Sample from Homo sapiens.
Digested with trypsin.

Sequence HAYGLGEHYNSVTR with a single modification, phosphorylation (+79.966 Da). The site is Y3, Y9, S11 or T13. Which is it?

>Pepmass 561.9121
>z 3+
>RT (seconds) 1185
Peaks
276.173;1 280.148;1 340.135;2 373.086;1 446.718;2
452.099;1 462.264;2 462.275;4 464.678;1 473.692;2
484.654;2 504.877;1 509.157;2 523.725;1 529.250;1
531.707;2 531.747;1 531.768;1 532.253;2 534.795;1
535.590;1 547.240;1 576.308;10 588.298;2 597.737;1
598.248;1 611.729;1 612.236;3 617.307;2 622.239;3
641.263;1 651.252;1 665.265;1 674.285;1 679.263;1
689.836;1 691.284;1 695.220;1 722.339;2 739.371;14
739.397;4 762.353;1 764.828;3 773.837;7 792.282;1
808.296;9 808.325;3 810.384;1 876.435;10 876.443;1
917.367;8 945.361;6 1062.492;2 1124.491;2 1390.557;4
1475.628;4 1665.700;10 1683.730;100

The modification resides on Y3; written in full, HAY(+79.97)GLGEHYNSVTR. Compatible with y6 at 739.371, b7 at 808.296 and y7 at 876.435: Y3. Not compatible: Y9. On the basis of y5 at 576.308, y6 at 739.371 and y7 at 876.435, the site that fits is Y3, not S11. The observation of y5 at 576.308, y6 at 739.371 and y7 at 876.435 is consistent with Y3 and inconsistent with T13.

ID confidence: near certain
Peak labels: 1683.730 p, 739.371 y6, 576.308 y5, 876.435 y7, 808.296 b7, 917.367 a8, 773.837 y13(2+), 945.361 b8, 1390.557 b12-H2O, 1475.628 y12, 764.828 y13-H2O(2+), 622.239 b5, 1062.492 y9, 588.298 y10(2+), 722.339 y6-NH3, 509.157 b4, 462.264 y4, 340.135 b6(2+), 532.253 y9(2+)+i, 531.747 y9(2+), 529.250 p-H3PO4(3+), 280.148 y5-NH3(2+), 679.263 b6, 611.729 b10(2+)